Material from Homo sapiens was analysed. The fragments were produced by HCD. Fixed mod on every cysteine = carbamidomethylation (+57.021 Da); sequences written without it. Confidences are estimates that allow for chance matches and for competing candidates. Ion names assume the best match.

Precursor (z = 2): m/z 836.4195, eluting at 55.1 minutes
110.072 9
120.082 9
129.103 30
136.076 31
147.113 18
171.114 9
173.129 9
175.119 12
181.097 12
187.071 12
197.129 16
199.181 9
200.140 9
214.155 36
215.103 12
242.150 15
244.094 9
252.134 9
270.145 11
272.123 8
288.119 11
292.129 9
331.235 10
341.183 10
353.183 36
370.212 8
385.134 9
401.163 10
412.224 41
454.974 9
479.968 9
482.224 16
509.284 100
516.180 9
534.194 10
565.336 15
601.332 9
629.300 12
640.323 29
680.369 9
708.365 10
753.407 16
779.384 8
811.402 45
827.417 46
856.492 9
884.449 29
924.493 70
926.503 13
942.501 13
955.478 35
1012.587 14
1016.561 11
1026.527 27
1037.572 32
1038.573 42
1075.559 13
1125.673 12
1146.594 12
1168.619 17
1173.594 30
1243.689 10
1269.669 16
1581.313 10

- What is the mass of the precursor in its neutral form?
  1670.824 Da, from (m/z − 1.00728) × 2.

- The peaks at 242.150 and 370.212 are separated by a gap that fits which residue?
  Peak-to-peak difference 128.062; matches glutamine (Q), residue mass 128.059.

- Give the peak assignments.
  * 147.113 = y1
* 509.284 = y4
* 640.323 = y5
* 753.407 = y6
* 884.449 = y7
* 955.478 = y8
* 1026.527 = y9
* 1173.594 = y10
* 242.150 = b2
* 370.212 = b3
* 129.103 = y1-H2O
* 353.183 = b3-NH3
* 482.224 = b4-NH3
* 214.155 = a2
* 827.417 = p-H2O 2+
* 110.072 = H immonium
* 120.082 = F immonium

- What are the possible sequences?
  QLQEFAAMLMPHQK (99%)

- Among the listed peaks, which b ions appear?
  b2 and b3.

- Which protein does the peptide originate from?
  COP9 signalosome complex subunit 4 (COPS4, Q9BT78), residues 277 to 290.